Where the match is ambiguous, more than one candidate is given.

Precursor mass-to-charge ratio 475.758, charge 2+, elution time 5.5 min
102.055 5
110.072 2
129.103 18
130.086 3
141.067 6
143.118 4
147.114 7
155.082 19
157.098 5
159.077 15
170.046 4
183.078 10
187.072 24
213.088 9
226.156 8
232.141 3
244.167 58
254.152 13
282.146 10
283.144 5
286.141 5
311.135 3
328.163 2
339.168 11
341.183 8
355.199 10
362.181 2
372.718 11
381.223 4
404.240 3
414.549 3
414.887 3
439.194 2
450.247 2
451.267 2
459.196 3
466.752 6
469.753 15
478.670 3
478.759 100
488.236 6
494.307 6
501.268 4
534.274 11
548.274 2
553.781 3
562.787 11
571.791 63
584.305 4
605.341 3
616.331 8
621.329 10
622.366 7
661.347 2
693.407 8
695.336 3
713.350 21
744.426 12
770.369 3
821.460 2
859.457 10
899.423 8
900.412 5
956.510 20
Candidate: EGAAQIHPK 99%
PTMs: none
Molecular formula: C41H67N13O13
Calculated monoisotopic mass: 949.4981 Da
Explained intensity: 28%
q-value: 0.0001
Protein match: Aldehyde oxidase and xanthine dehydrogenase, a/b hammerhead domain protein (DEACI_0286, A0A8S0WR06)
Protein positions: 295-303
Observed mass: 949.501 Da
Interpreted peaks: 102.055 -> a1; 110.072 -> H immonium; 129.103 -> y1-H2O; 130.086 -> y1-NH3; 147.114 -> y1; 159.077 -> a2; 187.072 -> b2; 226.156 -> y2-H2O; 244.167 -> y2; 311.135 -> b4-H2O; 328.163 -> internal GAAQ; 381.223 -> y3; 439.194 -> b5-H2O; 450.247 -> internal AQIH; 466.752 -> precursor-H2O^2; 494.307 -> y4; 605.341 -> y5-NH3; 622.366 -> y5; 693.407 -> y6; 821.460 -> y8

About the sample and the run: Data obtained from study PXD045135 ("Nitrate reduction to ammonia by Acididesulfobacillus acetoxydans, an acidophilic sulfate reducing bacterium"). Source species: Acididesulfobacillus acetoxydans. The sample: strain: DSM 29876; material: cells; medium: anoxic basal medium with glycerol and yeast extract; time: mid-exponential phase; treatment: sulfate as electron acceptor (20 mM sulfate). Digest: trypsin. MS instrument: Orbitrap Exploris 480 | fragmentation: HCD.